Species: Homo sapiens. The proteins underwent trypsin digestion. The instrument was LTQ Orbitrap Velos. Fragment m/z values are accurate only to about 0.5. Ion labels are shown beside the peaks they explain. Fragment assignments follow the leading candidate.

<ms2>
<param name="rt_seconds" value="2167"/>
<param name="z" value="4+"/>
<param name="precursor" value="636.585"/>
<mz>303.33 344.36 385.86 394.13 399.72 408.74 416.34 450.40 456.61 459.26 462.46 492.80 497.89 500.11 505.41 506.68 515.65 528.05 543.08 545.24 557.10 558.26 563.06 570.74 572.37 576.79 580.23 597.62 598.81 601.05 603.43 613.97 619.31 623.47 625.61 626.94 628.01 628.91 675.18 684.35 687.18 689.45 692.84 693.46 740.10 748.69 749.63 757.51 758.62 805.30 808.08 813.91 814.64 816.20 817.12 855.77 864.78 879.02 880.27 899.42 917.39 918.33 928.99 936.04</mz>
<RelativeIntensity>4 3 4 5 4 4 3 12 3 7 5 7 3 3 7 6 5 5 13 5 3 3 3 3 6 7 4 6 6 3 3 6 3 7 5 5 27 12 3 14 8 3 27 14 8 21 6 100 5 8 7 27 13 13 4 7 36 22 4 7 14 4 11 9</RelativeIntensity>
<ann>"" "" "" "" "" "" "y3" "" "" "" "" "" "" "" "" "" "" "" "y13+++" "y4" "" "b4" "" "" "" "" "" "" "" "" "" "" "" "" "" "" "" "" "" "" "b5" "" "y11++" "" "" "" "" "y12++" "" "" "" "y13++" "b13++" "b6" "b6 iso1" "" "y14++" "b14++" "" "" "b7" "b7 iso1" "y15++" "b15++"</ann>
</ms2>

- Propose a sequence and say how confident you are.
  LRQC[Carbamidomethyl]EETIEQLRAENQELKR (almost certain, 99%)

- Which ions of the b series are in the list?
  b4, b5, b6, b7, b13, b14 and b15.

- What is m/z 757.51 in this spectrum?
  Identity of m/z 757.51: y12++ - the last 12 residues (EQLRAENQELKR), charge 2+.

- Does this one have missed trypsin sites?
  Number missed: 3, directly after R2, R12 and K19.

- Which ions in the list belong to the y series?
  y3, y4, y11, y12, y13, y14 and y15.